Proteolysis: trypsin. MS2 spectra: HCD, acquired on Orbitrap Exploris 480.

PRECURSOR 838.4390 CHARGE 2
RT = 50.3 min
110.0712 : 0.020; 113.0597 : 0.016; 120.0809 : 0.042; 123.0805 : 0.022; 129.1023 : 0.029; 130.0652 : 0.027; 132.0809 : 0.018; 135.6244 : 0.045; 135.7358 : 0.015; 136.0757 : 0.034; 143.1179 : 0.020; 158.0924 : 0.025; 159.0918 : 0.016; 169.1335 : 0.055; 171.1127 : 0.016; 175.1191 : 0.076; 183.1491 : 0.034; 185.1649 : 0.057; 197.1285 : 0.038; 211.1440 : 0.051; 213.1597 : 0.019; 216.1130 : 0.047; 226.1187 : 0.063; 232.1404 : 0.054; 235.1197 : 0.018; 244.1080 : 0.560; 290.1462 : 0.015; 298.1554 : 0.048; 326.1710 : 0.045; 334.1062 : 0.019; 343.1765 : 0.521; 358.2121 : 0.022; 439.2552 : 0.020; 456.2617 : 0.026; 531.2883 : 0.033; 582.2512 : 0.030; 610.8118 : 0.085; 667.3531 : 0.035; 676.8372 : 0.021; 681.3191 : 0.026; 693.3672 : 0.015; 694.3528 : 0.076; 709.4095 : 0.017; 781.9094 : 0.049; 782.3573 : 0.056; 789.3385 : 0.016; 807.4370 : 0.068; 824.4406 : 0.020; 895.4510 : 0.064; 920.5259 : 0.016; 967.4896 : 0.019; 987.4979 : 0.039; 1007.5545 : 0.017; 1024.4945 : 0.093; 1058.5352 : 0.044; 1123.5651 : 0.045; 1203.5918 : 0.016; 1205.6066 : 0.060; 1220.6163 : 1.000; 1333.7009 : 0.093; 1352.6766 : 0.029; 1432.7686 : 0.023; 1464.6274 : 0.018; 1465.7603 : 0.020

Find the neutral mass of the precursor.
The expression (m/z − 1.00728) × 2 evaluates to 1674.863 Da.

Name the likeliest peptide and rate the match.
GWVIPVEITVYEDR
Posterior probability: 99%

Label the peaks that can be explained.
y10 1220.6163, b2 244.1080, b3 343.1765, y8 1024.4945, y11 1333.7009, y10^2 610.8118, y1 175.1191, y7 895.4510, internal-VI-CO 185.1649, internal-PV-CO 169.1335, internal-IP 211.1440, a2 216.1130, internal-PVE 326.1710, y9 1123.5651, internal-PV 197.1285, y11^2 667.3531, imm. Y 136.0757, internal-IP-CO 183.1491, y4 582.2512, b4 456.2617, y5 681.3191, y1-NH3 158.0924, y12 1432.7686, internal-IPVE 439.2552, internal-VI 213.1597, y10-NH3 1203.5918, imm. W 159.0918, y2 290.1462

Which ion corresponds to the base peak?
m/z 1220.6163 represents y10, namely the last 10 residues (PVEITVYEDR), charge 1+.

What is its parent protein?
Large ribosomal subunit protein uL11 (rplK, A0A2A2UBQ5, Streptomyces albidoflavus), residues 54 to 67.

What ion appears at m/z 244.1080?
The peak at m/z 244.1080 belongs to b2, i.e. the first 2 residues (GW), charge 1+.

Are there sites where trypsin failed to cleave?
Zero missed sites.